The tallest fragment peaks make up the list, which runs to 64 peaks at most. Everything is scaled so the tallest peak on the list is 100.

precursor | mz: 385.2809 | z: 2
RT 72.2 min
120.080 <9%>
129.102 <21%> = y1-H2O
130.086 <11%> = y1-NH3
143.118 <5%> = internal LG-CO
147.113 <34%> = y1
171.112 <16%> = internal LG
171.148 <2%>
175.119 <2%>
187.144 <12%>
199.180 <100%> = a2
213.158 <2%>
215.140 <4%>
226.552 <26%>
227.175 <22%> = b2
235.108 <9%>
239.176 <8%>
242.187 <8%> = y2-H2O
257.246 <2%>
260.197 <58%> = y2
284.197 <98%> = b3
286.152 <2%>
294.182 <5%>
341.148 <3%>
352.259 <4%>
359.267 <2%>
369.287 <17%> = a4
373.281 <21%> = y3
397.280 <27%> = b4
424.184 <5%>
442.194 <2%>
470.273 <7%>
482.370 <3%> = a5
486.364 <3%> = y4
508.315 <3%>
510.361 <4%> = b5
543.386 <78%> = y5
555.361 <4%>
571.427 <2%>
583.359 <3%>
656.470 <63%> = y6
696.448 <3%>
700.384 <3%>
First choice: ILGIILK
Confidence in the match: 0.98
Alternatives: n/a
PTMs: none
Precursor mass error: -0.1 ppm
Share of listed intensity explained: 83%
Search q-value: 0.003
Precursor neutral mass: 768.547 Da
Termini: one end was not made by the enzyme
Residues the ladder does not order: none

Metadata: Organism: Fervidobacterium changbaicum. Recorded for this sample: strain: CBS-1; genome: CP026721. Protein digestion was performed with trypsin. Instrument | Orbitrap Exploris 480.